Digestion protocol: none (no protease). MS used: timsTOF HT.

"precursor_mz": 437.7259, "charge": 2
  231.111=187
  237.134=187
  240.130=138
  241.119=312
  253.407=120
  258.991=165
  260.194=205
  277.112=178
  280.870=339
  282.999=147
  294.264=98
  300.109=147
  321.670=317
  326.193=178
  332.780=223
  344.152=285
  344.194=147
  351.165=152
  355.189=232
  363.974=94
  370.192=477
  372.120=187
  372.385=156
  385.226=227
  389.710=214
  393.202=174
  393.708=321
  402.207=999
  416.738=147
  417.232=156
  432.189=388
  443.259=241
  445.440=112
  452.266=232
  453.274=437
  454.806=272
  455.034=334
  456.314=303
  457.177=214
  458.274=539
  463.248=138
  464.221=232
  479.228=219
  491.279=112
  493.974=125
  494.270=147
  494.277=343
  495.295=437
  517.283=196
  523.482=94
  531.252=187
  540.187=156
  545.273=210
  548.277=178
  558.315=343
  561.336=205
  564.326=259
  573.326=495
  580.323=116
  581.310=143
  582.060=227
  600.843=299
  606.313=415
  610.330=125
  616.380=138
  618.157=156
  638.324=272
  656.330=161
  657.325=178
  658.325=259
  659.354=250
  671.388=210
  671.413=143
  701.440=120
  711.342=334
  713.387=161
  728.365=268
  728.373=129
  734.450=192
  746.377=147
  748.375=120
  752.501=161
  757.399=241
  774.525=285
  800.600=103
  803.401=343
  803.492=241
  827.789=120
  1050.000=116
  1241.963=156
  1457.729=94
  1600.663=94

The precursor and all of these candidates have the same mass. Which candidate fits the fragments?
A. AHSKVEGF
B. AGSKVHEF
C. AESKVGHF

Option B, AGSKVHEF.

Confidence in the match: confident, 99%
Fragment ions: y5-NH3^2 = 321.670, b4 = 344.194, b7^2 = 355.189, y7-H2O^2 = 393.202, y7^2 = 402.207, y3 = 432.189, b5 = 443.259, y4 = 531.252, b6 = 580.323, y5 = 659.354, y6-H2O = 728.373, y6 = 746.377, y7 = 803.401